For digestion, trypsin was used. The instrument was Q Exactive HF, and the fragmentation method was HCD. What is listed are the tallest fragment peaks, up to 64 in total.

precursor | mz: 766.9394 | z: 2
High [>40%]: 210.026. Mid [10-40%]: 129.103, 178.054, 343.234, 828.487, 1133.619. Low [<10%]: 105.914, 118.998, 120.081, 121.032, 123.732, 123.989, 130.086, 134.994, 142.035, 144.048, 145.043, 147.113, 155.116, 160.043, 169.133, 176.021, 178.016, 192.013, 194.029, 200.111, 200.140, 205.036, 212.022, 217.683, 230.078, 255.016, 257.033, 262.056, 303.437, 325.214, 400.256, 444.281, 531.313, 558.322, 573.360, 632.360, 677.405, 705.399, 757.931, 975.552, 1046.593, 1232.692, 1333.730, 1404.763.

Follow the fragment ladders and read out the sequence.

Since the precursor at m/z 766.9394 has charge 2+, its neutral mass is 1531.864 Da.

y fragments, read from the C-terminus, starting with one water and one proton (19.018):
y1 147.113: +128.095 = K
y3 343.234: +196.121 = possibly P + V (order not shown)
y4 444.281: +101.047 = T
y5 531.313: +87.032 = S
y6 632.360: +101.047 = T
y8 828.487: +196.127 = possibly P + V (order not shown)
y9 975.552: +147.065 = F
y10 1046.593: +71.041 = A
y11 1133.619: +87.026 = S
y12 1232.692: +99.073 = V
y13 1333.730: +101.038 = T
y14 1404.763: +71.033 = A
Whole peptide (MH+) minus the last y ion: 128.11 = K

Starting from a proton (1.007), the b series reads from the N-terminus:
b2 200.140: +199.133 = possibly A + K (order not shown)
b4 400.256: +200.116 = possibly L/I + S, or T + V (order not shown)
b6 558.322: +158.066 = possibly A + S, or G + T (order not shown)
b7 705.399: +147.077 = F

That gives KATVSAF(196.127 Da)TST(196.121 Da)K; these steps do not settle the rest.

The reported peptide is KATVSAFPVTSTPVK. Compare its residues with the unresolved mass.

196.127 = PV (calculated 196.121)
196.121 = PV (calculated 196.121)
The peptide's calculated mass is 1531.861 Da.

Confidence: 0.99
Assignments:
  147.11 y1
  343.23 y3
  444.28 y4
  531.31 y5
  632.36 y6
  828.49 y8
  975.55 y9
  1046.59 y10
  1133.62 y11
  1232.69 y12
  1333.73 y13
  1404.76 y14
  200.14 b2
  400.26 b4
  558.32 b6
  705.40 b7
  129.10 y1-H2O
  130.09 y1-NH3
  757.93 precursor-H2O^2
  120.08 Imm-F